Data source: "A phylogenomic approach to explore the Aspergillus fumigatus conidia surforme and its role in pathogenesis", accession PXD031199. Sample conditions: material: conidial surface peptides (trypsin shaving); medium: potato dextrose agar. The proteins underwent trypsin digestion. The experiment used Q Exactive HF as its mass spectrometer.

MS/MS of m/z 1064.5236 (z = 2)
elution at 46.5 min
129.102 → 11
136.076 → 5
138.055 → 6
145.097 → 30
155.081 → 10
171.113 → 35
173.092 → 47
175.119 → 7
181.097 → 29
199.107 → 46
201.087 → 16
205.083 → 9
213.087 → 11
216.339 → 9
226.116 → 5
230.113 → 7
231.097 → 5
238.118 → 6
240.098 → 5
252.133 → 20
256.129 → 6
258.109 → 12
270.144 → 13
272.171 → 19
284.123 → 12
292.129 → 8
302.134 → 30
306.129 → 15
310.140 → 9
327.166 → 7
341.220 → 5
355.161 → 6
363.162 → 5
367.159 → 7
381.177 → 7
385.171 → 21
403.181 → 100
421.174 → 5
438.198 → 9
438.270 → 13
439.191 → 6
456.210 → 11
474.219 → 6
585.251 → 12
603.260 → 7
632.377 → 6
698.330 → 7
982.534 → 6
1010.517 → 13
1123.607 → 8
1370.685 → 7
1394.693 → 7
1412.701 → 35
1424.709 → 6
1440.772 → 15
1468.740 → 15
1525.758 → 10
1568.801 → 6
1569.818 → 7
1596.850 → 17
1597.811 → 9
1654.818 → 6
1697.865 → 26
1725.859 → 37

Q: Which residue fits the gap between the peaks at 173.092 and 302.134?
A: The gap comes to 129.042. The residue that fits is glutamate (E), residue mass 129.043.

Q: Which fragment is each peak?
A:
145.10 a2
155.08 b2-H2O
171.11 int. PT-CO
173.09 b2
181.10 int. PT-H2O
199.11 int. PT
201.09 int. AE
205.08 y2
213.09 int. ET-H2O
230.11 int. QE-CO
231.10 int. ET
240.10 int. QE-H2O
252.13 int. PTA-H2O
258.11 int. QE
270.14 int. PTA
284.12 b3-H2O
302.13 b3
306.13 y3
355.16 int. QEP
385.17 b4-H2O
403.18 b4
456.21 b5-H2O
474.22 b5
585.25 b6-H2O
603.26 b6
698.33 b7-H2O
1394.69 y13-H2O
1412.70 y13
1654.82 y15
1697.87 a16
1725.86 b16

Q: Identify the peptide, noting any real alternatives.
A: TAETAELPLRETGVQEPTAD (0.98)